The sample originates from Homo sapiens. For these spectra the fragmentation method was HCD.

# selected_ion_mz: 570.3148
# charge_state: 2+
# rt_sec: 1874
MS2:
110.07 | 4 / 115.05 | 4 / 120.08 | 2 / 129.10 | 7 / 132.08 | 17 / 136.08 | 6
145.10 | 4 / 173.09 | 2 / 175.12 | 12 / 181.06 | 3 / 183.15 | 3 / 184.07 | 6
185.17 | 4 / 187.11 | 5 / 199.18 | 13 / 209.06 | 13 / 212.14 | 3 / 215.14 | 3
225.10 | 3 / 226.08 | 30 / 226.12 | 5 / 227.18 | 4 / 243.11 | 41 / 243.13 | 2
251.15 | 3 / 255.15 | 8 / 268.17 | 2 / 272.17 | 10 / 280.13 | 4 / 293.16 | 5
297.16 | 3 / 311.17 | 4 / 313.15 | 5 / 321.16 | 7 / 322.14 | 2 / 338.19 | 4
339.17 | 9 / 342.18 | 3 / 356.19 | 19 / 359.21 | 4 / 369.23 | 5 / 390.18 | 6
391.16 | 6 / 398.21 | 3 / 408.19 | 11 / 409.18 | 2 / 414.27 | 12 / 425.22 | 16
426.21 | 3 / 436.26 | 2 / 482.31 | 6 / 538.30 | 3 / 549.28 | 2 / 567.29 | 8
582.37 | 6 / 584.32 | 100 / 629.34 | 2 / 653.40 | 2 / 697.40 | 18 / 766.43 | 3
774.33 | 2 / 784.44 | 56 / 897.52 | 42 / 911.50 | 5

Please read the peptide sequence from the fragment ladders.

The 2+ precursor at m/z 570.3148 corresponds to a neutral mass of 1138.615 Da.

The y ions, taken from the C-terminus, build up from water plus a proton (19.018):
y1 175.12: +156.10 = R
y2 272.17: +97.05 = P
y3 359.21: +87.04 = S
y5 584.32: +225.11 = possibly P + Q (order not shown)
y6 697.40: +113.08 = L/I
y7 784.44: +87.04 = S
y8 897.52: +113.08 = L/I
Last y ion to whole peptide (MH+): 242.10 = possibly N + Q (order not shown)

The b series is read from the N-terminus and starts from a proton (1.007):
b2 243.11: +242.10 = possibly N + Q (order not shown)
b3 356.19: +113.08 = L/I

From these steps alone: [gap 242.10]LSL[gap 225.11]SPR. Read L as L or I.

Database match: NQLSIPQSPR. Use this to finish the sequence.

Gap 242.10 -> NQ (242.102)
Gap 225.11 -> PQ (225.111)
Its calculated mass is 1138.609 Da, and the precursor gives 1138.615.

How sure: very strong, 99%
Peak identities: y(1) 175.12 | b(2)-H2O 225.10 | b(2)-NH3 226.08 | int. PQ 226.12 | b(2) 243.11 | y(2)-NH3 255.15 | y(2) 272.17 | int. PQS 313.15 | b(3)-H2O 338.19 | b(3)-NH3 339.17 | y(3)-NH3 342.18 | b(3) 356.19 | y(3) 359.21 | b(4)-H2O 425.22 | b(5)-H2O 538.30 | y(5)-NH3 567.29 | y(5) 584.32 | y(6) 697.40 | y(7)-H2O 766.43 | y(7) 784.44 | y(8) 897.52